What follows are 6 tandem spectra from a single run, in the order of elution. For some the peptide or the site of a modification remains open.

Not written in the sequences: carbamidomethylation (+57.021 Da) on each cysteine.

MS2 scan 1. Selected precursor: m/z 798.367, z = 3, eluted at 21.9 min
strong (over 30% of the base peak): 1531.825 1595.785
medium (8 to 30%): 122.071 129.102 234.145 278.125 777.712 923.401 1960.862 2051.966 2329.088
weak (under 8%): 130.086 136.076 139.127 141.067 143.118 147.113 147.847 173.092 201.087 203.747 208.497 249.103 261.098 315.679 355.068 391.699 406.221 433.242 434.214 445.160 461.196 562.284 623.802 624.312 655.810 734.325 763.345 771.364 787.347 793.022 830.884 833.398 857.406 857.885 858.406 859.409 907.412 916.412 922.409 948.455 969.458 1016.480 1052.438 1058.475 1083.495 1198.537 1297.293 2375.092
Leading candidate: (+26)-HQGVM(ox)VGMGQKDSYVGDEAQSK
How sure: 20%
Alternative assignments: (+26)-HQGVMVGM(ox)GQKDSYVGDEAQSK (10%)
The doubt is over which residue is modified.
Fragment matches (best match): 147.11 = y1 | 234.15 = y2 | 433.24 = y4 | 562.28 = y5 | 734.33 = y7 | 833.40 = y8 | 1083.50 = y10 | 1198.54 = y11 | 655.81 = b12²⁺ | 916.41 = b17²⁺ | 1960.86 = b18 | 129.10 = y1-H2O | 130.09 = y1-NH3 | 173.09 = y3-NH3²⁺ | 907.41 = b17-H2O²⁺ | 136.08 = imm(Y)

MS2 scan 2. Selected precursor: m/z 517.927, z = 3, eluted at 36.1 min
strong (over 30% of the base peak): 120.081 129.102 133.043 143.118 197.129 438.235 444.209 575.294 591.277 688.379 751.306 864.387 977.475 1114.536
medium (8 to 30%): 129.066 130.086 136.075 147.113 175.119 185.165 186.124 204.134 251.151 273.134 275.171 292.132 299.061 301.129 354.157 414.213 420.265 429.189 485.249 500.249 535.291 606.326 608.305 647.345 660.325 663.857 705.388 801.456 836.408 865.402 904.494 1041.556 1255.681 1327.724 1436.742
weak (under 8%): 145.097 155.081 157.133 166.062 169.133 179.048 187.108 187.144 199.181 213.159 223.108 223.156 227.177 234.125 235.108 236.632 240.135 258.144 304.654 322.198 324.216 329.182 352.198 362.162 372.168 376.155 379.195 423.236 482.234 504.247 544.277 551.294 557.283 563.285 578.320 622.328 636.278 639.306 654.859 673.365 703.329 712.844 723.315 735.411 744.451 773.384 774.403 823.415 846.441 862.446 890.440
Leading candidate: DK(me)ADFCIIHYAGK
How sure: 75%
Alternative assignments: D(me)KADFCIIHYAGK (15%)
The doubt is over which residue is modified.
Fragment matches (best match): 147.11 = y1 | 204.13 = y2 | 275.17 = y3 | 438.24 = y4 | 575.29 = y5 | 688.38 = y6 | 801.46 = y7 | 1436.74 = y12 | 258.14 = b2 | 329.18 = b3 | 444.21 = b4 | 591.28 = b5 | 751.31 = b6 | 376.16 = b6²⁺ | 864.39 = b7 | 977.48 = b8 | 1114.54 = b9 | 639.31 = b10²⁺ | 703.33 = b12²⁺ | 129.10 = y1-H2O | 130.09 = y1-NH3 | 186.12 = y2-H2O | 187.11 = y2-NH3 | 240.14 = b2-H2O | 563.29 = a5 | 723.32 = a6 | 129.07 = AG internal | 199.18 = II-CO internal | 223.16 = IH-CO internal | 227.18 = II internal | 235.11 = YA internal | 251.15 = IH internal | 273.13 = HY-CO internal | 301.13 = HY internal | 372.17 = HYA internal | 414.21 = IHY internal | 429.19 = HYAG internal | 485.25 = IHYA internal | 120.08 = imm(F) | 133.04 = imm(C(cam)) | 136.08 = imm(Y)

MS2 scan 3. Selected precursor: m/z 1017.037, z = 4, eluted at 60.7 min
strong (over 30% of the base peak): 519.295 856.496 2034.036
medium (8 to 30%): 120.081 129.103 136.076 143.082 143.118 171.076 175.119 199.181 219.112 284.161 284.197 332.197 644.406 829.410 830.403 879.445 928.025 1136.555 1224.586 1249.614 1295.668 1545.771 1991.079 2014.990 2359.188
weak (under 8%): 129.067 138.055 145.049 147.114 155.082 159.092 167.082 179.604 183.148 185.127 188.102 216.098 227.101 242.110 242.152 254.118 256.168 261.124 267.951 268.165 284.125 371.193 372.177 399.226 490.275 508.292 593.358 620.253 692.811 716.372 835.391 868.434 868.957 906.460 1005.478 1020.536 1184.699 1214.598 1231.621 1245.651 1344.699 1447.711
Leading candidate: KLHEEEIQELQAQIQEQHVQIDVDVSK(me)PDLTAALR
How sure: 35%
Fragment matches: 175.12 = y1 | 644.41 = y6 | 856.50 = y8 | 1184.70 = y11 | 1991.08 = y18 | 1344.70 = y24²⁺ | 508.29 = b4 | 879.45 = b7 | 1136.56 = b9 | 2359.19 = y21-NH3 | 490.28 = b4-H2O | 1231.62 = b10-H2O | 716.37 = b12-NH3²⁺ | 371.19 = EIQ internal | 372.18 = EEI internal

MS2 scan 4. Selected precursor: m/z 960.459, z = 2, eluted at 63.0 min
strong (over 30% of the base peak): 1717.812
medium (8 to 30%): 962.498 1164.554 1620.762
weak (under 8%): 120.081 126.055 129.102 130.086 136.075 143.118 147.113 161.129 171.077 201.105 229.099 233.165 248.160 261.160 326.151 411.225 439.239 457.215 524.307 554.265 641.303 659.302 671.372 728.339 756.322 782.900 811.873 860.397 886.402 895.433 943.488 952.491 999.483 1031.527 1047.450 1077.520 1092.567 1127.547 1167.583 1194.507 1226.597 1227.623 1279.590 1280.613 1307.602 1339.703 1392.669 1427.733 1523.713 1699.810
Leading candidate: no peptide assigned

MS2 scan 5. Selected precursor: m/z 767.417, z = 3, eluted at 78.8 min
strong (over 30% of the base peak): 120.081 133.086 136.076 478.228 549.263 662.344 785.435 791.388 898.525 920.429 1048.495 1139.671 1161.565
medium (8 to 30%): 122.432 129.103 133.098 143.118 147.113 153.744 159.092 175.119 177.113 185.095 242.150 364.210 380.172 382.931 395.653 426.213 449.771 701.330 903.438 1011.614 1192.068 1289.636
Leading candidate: LK(me)SLEAEILQLQEELASSER
How sure: 55%
Alternative assignments: LKSLEAE(me)ILQLQEELASSER (15%); LKSLE(me)AEILQLQEELASSER (15%)
The doubt is over which residue is modified.
Fragment matches (best match): 175.12 = y1 | 478.23 = y4 | 549.26 = y5 | 662.34 = y6 | 791.39 = y7 | 920.43 = y8 | 1048.50 = y9 | 1161.57 = y10 | 1289.64 = y11 | 785.44 = b7 | 898.53 = b8 | 449.77 = b8²⁺ | 1011.61 = b9 | 1139.67 = b10 | 242.15 = LQ internal

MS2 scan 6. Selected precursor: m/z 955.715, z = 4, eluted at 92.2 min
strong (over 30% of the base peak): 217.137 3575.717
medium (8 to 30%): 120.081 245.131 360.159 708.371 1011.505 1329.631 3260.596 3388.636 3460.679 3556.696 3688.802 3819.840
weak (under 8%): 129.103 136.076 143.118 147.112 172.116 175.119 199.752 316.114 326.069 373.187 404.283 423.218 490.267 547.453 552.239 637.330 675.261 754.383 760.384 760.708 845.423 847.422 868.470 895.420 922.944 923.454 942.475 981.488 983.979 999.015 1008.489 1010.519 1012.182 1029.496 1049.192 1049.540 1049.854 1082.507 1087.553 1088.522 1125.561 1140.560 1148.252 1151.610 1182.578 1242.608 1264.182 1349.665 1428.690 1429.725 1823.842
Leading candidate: unassigned

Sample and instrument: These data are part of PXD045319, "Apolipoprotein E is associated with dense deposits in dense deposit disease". Sample origin: Homo sapiens. The sample: material: laser-microdissected glomeruli (FFPE kidney biopsy). The proteins were cleaved with trypsin.